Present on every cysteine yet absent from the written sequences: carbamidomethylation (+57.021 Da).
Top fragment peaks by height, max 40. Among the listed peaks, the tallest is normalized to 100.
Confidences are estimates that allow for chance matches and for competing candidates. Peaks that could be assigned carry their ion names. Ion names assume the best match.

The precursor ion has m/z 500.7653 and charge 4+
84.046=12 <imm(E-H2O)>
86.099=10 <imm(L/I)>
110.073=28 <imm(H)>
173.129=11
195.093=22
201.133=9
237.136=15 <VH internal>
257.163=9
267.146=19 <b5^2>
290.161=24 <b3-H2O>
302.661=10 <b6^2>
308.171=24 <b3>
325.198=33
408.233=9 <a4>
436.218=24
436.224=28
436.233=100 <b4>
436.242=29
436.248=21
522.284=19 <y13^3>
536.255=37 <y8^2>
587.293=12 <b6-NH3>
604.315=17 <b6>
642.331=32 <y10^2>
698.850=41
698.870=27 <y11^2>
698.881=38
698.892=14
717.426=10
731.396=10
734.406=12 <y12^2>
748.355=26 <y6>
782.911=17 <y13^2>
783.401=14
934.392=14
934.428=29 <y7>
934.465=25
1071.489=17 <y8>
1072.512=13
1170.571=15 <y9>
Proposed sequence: HGLQPALLVHWAECLQK (99%)
Mods: only the fixed ones
Calculated monoisotopic mass: 1999.0462 Da
Intensity explained: 58%
Bonds covered: 9 of 16
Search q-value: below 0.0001
Protein: E3 SUMO-protein ligase RanBP2 (RANBP2, P49792)
Position in protein: 568-584
Taxon: Homo sapiens
Residues the ladder does not order: H1-L3, A12-K17

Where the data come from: Organism of origin: Homo sapiens. Sample conditions: strain: 201B7 induced pluripotent stem cell line (passage 32); material: cell lysate tryptic digest. Protease used: trypsin. The instrument used was TripleTOF 5600.